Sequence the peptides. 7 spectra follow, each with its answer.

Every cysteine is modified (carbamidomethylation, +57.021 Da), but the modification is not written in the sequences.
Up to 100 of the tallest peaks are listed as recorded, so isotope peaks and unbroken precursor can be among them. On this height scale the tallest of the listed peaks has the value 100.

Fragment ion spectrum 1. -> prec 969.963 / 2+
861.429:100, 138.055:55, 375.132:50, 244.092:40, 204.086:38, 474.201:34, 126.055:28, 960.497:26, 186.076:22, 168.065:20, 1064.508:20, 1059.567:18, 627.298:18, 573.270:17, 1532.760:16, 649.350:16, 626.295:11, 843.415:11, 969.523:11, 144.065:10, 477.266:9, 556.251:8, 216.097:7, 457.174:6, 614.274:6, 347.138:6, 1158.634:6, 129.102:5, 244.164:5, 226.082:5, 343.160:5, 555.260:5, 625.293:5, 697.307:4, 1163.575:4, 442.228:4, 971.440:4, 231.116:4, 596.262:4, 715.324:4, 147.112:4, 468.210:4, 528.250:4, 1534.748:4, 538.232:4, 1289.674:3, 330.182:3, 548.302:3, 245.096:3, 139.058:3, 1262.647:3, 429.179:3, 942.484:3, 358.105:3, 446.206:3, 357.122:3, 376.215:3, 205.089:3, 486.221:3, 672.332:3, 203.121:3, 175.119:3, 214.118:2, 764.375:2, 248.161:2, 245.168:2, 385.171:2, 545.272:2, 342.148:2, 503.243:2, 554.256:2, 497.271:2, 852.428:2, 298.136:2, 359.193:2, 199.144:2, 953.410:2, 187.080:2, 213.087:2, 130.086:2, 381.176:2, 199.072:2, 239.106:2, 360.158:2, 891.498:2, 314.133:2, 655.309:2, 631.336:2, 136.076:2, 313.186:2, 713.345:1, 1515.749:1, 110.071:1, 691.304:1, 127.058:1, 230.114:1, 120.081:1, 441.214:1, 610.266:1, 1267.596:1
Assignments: y8 = 861.43; HexNAc fragment = 138.06; b3 = 375.13; b2 = 244.09; HexNAc = 204.09; b4 = 474.20; y9 = 960.50; HexNAc-H2O = 186.08; HexNAc-2H2O = 168.07; y10 = 1059.57; b5 = 573.27; Y0 = 1532.76; y6 = 649.35; y8-H2O = 843.42; HexNAc fragment = 144.07; y4 = 477.27; a2 = 216.10; b4-NH3 = 457.17; int. PDTATQ = 614.27; a3 = 347.14; y11 = 1158.63; y1-H2O = 129.10; b2-H2O = 226.08; b5-H2O = 555.26; int. MV = 231.12; y1 = 147.11; y12 = 1289.67; int. MVV = 330.18; y5 = 548.30; b2+i = 245.10; HexNAc fragment+i = 139.06; y9-H2O = 942.48; b3-NH3 = 358.11; a4 = 446.21; b3-H2O = 357.12; y3 = 376.22; HexNAc+i = 205.09; int. PDTAT = 486.22; b6 = 672.33; int. MV-CO = 203.12; y7 = 764.38; y2 = 248.16; int. PDTA = 385.17; a5 = 545.27; int. EMV-H2O = 342.15; y3-NH3 = 359.19; int. VV = 199.14; HexNAc-H2O+i = 187.08; int. PD = 213.09; y1-NH3 = 130.09; int. EMV = 360.16; int. PDT = 314.13; b6-NH3 = 655.31; y6-H2O = 631.34; int. TQ = 230.11; b12-H2O = 1267.60
Candidate: NEMVVVPDTATQTK + O-linked sugar of composition HexNAc2 (+406.159 Da) (site open)
Certainty: 90%

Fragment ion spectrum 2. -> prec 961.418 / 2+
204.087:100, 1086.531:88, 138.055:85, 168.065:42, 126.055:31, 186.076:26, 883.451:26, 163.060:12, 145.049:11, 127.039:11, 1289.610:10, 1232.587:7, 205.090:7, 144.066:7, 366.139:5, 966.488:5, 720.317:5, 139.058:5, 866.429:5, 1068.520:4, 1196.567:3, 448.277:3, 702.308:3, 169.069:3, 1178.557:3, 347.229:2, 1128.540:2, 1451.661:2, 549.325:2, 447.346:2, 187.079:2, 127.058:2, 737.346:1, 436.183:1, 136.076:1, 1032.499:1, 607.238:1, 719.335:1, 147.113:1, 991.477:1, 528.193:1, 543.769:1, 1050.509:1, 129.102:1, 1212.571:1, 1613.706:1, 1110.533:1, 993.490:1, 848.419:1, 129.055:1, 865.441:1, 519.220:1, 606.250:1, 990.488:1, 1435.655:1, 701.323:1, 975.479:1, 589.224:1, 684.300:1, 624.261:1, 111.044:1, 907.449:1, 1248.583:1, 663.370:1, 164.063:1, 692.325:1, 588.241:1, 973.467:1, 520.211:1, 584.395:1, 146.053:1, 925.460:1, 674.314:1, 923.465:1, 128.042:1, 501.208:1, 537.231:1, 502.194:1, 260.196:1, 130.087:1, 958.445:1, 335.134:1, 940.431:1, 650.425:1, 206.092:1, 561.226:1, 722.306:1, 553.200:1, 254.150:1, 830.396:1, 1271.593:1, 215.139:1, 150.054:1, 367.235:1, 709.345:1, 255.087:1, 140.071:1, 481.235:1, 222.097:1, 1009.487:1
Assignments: HexNAc = 204.09; Y1 = 1086.53; HexNAc fragment = 138.06; HexNAc-2H2O = 168.07; HexNAc-H2O = 186.08; Y0 = 883.45; Y2 = 1289.61; Y1+Fuc = 1232.59; HexNAc+i = 205.09; HexNAc fragment = 144.07; HexHexNAc = 366.14; b7-NH3 = 720.32; HexNAc fragment+i = 139.06; y4 = 448.28; HexNAc-2H2O+i = 169.07; y3 = 347.23; Y3 = 1451.66; y5 = 549.33; HexNAc-H2O+i = 187.08; b7 = 737.35; b4 = 436.18; imm Y = 136.08; b6-NH3 = 607.24; b7-H2O = 719.34; y1 = 147.11; Hex2HexNAc = 528.19; Y1^2 = 543.77; y1-H2O = 129.10; HexNAc+2i = 206.09
Candidate: YGN[Glycan:HexNAc2Hex3Fuc1]TTSLK
Certainty: 90%

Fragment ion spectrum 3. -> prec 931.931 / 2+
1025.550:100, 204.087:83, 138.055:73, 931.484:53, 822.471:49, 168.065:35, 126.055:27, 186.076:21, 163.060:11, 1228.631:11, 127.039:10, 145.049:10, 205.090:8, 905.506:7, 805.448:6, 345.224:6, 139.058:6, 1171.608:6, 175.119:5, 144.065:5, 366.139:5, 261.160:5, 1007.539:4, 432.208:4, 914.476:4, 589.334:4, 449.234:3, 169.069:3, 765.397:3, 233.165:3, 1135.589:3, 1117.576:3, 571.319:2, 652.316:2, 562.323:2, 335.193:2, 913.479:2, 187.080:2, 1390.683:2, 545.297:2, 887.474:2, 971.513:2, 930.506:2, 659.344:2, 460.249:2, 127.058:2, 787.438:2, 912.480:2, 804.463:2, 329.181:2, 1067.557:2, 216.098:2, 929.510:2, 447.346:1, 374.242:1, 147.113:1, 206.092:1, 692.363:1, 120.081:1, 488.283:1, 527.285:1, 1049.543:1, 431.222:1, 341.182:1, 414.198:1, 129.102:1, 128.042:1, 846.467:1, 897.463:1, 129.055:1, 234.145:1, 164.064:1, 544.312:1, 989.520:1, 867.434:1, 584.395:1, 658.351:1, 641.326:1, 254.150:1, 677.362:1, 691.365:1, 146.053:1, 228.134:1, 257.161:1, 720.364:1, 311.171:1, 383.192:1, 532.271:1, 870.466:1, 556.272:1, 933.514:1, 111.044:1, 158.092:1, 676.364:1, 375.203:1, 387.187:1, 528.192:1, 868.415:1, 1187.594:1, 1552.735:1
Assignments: Y1 = 1025.55; HexNAc = 204.09; HexNAc fragment = 138.06; Y0 = 822.47; HexNAc-2H2O = 168.07; HexNAc-H2O = 186.08; Y2 = 1228.63; HexNAc+i = 205.09; HexNAc fragment+i = 139.06; Y1+Fuc = 1171.61; HexNAc fragment = 144.07; HexHexNAc = 366.14; b2 = 261.16; y4-NH3 = 432.21; b5 = 589.33; y4 = 449.23; HexNAc-2H2O+i = 169.07; a2 = 233.17; b5-H2O = 571.32; y5 = 562.32; y3 = 335.19; HexNAc-H2O+i = 187.08; Y3 = 1390.68; y5-NH3 = 545.30; b6-NH3 = 659.34; int. LNT = 329.18; int. NT = 216.10; b3 = 374.24; y1 = 147.11; HexNAc+2i = 206.09; y6-NH3 = 692.36; imm F = 120.08; b4 = 488.28; y4-H2O = 431.22; y1-H2O = 129.10; int. LN = 228.13; int. LNT-H2O = 311.17; int. FLN = 375.20
Candidate: LFLN[Glycan:HexNAc2Hex3Fuc1]TSK picked at isotope +2
Certainty: 90%

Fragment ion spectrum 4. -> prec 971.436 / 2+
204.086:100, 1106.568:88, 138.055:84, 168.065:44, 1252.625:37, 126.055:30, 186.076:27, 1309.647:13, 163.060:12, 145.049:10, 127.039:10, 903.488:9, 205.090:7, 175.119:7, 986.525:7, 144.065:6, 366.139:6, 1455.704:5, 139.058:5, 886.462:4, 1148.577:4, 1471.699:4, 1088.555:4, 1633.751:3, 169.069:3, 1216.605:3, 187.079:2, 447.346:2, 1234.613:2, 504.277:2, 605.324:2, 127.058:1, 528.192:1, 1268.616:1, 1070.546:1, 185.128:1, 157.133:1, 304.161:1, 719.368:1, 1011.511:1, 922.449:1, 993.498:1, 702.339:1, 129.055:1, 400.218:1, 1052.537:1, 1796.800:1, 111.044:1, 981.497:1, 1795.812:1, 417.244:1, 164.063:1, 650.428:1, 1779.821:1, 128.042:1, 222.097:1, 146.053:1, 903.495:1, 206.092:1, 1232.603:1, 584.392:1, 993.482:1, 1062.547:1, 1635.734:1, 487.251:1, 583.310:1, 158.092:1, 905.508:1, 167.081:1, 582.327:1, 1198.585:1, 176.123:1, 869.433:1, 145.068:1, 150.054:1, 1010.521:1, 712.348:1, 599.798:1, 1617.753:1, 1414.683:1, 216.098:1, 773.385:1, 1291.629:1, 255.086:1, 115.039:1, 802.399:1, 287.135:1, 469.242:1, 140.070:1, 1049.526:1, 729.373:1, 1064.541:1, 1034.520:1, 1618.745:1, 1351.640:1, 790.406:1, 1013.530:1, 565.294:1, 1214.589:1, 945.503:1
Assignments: HexNAc = 204.09; Y1 = 1106.57; HexNAc fragment = 138.06; HexNAc-2H2O = 168.07; Y1+Fuc = 1252.63; HexNAc-H2O = 186.08; Y2 = 1309.65; Y0 = 903.49; HexNAc+i = 205.09; y1 = 175.12; HexNAc fragment = 144.07; HexHexNAc = 366.14; Y2+Fuc = 1455.70; HexNAc fragment+i = 139.06; Y3 = 1471.70; Y4 = 1633.75; HexNAc-2H2O+i = 169.07; HexNAc-H2O+i = 187.08; y4 = 504.28; y5 = 605.32; Hex2HexNAc = 528.19; b2 = 185.13; a2 = 157.13; HexNAc+2i = 206.09; y1+i = 176.12; HexNAc fragment+i = 145.07; int. NT = 216.10; int. ANT = 287.14
Candidate: LAN[Glycan:HexNAc2Hex3Fuc1]TSIER
Certainty: 90%

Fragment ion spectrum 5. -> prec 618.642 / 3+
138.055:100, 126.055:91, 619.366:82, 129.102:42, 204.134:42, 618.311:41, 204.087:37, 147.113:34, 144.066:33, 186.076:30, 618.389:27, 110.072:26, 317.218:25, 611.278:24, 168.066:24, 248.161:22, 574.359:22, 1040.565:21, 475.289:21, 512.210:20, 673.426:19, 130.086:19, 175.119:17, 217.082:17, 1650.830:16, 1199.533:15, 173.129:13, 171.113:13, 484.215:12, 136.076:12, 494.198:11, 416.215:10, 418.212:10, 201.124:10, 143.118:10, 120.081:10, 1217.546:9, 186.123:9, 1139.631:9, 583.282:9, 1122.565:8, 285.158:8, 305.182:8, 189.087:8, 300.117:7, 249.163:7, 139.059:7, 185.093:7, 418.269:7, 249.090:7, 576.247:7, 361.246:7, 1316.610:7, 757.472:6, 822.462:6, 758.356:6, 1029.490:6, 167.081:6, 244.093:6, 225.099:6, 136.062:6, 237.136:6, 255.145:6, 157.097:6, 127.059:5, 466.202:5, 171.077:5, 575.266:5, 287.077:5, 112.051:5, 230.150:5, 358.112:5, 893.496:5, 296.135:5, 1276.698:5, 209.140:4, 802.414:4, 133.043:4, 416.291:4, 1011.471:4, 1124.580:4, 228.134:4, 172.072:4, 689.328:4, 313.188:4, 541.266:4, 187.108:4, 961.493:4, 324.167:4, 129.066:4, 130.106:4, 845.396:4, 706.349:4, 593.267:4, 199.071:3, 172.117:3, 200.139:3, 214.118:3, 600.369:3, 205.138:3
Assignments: HexNAc fragment = 138.06; y1-H2O = 129.10; y2 = 204.13; HexNAc = 204.09; y1 = 147.11; HexNAc fragment = 144.07; HexNAc-H2O = 186.08; imm H = 110.07; y3 = 317.22; b6 = 611.28; HexNAc-2H2O = 168.07; y10 = 1040.57; b5 = 512.21; y1-NH3 = 130.09; b2 = 217.08; Y0 = 1650.83; int. TV-CO = 173.13; int. IG = 171.11; a5 = 484.22; b5-H2O = 494.20; int. TV = 201.12; int. IG-CO = 143.12; imm F = 120.08; b12-H2O = 1217.55; y2-H2O = 186.12; y11 = 1139.63; a6 = 583.28; a2 = 189.09; HexNAc fragment+i = 139.06; b13-H2O = 1316.61; int. SH = 225.10; int. HV = 237.14; y9 = 893.50; int. ASH = 296.14; y12 = 1276.70; int. HV-CO = 209.14; y4 = 416.29; y2-NH3 = 187.11; int. SHV = 324.17; y1-H2O+i = 130.11; b6-H2O = 593.27; b2-H2O = 199.07; int. IG+i = 172.12; y2+i = 205.14
Candidate: SEASHVFSTTSTVIGK and O-linked sugar of composition HexNAc1 (+203.079 Da), position not fixed by the fragments
Certainty: 90%

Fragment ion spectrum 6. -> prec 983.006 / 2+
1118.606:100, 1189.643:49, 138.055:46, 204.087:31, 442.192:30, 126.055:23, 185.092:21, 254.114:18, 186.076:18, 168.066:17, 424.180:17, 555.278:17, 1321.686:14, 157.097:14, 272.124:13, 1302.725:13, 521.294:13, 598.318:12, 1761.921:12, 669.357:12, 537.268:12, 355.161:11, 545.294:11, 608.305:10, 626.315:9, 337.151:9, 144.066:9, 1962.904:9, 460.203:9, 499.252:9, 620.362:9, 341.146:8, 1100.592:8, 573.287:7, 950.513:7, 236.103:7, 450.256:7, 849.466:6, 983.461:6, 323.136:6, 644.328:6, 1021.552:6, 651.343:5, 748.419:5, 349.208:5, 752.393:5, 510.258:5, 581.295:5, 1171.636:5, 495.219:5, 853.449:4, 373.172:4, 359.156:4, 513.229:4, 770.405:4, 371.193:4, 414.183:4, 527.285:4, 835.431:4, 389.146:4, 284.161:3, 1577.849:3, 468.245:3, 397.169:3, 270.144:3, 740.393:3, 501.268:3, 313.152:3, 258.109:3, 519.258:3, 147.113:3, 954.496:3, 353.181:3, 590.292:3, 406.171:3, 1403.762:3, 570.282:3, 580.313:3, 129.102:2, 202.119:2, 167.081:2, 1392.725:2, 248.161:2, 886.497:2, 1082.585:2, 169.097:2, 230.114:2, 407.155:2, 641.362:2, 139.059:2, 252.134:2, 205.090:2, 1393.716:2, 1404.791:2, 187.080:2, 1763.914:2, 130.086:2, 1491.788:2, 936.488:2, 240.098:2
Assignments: y11 = 1118.61; y12 = 1189.64; HexNAc fragment = 138.06; HexNAc = 204.09; b5-H2O = 442.19; b2 = 185.09; b3-H2O = 254.11; HexNAc-H2O = 186.08; HexNAc-2H2O = 168.07; b6-H2O = 555.28; a2 = 157.10; b3 = 272.12; y13 = 1302.73; y5 = 521.29; int. PATTQV = 598.32; Y0 = 1761.92; a6 = 545.29; b7-H2O = 626.32; HexNAc fragment = 144.07; b5 = 460.20; int. PATTQ = 499.25; y6 = 620.36; b4-H2O = 341.15; y11-H2O = 1100.59; b6 = 573.29; y9 = 950.51; y4 = 450.26; y8 = 849.47; b7 = 644.33; y10 = 1021.55; y7 = 748.42; y3 = 349.21; y12-H2O = 1171.64; int. PSST = 373.17; b4 = 359.16; int. PATT = 371.19; y16 = 1577.85; int. PAT = 270.14; y1 = 147.11; y14 = 1403.76; y1-H2O = 129.10; int. TQ-CO = 202.12; b2-H2O = 167.08; y2 = 248.16; int. AP = 169.10; int. TQ = 230.11; HexNAc fragment+i = 139.06; int. PAT-H2O = 252.13; HexNAc+i = 205.09; HexNAc-H2O+i = 187.08; y1-NH3 = 130.09
Candidate: SPSSTIAPATTQVATTTK with O-linked sugar of composition HexNAc1 (+203.079 Da); the site is not settled
Certainty: 90%

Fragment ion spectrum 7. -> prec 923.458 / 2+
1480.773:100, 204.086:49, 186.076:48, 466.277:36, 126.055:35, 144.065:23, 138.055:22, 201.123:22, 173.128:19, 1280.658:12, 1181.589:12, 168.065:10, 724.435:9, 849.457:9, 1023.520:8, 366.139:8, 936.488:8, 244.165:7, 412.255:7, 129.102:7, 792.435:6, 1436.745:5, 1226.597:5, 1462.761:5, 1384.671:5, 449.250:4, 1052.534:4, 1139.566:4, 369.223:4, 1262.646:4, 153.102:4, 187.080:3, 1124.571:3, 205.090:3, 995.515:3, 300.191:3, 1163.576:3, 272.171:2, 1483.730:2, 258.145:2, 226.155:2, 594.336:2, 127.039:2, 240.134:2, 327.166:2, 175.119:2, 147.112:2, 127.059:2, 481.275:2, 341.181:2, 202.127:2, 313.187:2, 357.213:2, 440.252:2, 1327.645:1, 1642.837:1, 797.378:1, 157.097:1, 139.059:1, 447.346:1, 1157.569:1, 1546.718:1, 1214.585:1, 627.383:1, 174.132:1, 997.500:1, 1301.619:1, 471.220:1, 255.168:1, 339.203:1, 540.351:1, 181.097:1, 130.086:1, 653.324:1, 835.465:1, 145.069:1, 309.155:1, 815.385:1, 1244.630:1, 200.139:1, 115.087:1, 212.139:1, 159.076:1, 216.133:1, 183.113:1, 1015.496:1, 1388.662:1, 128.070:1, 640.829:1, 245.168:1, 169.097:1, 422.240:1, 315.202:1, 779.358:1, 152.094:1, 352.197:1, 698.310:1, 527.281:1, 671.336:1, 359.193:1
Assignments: Y0 = 1480.77; HexNAc = 204.09; HexNAc-H2O = 186.08; y4 = 466.28; HexNAc fragment = 144.07; HexNAc fragment = 138.06; b2 = 201.12; a2 = 173.13; y13 = 1280.66; y12 = 1181.59; HexNAc-2H2O = 168.07; y8 = 849.46; y10 = 1023.52; HexHexNAc = 366.14; y9 = 936.49; int. VG-CO = 129.10; y7 = 792.44; y4-NH3 = 449.25; y3 = 369.22; y13-H2O = 1262.65; HexNAc-H2O+i = 187.08; y11 = 1124.57; HexNAc+i = 205.09; b3 = 300.19; y12-H2O = 1163.58; y2 = 272.17; int. VGT = 258.15; y5 = 594.34; int. VGT-H2O = 240.13; int. PTQ = 327.17; y1 = 175.12; b2+i = 202.13; b4 = 357.21; b5-H2O = 440.25; int. VG = 157.10; HexNAc fragment+i = 139.06; a2+i = 174.13; b11-H2O = 997.50; b4-H2O = 339.20; HexNAc fragment+i = 145.07; int. PTQ-H2O = 309.16; int. GT = 159.08
Candidate: TVVGTSSGPTQPPPR + O-linked sugar of composition HexNAc1Hex1 (+365.132 Da) (site open)
Certainty: 90%

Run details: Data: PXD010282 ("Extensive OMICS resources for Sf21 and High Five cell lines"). Species listed for the study: Spodoptera frugiperda and Trichoplusia ni. The peptides result from digestion with trypsin. The software merged each recognised isotope cluster into one peak at charge 1.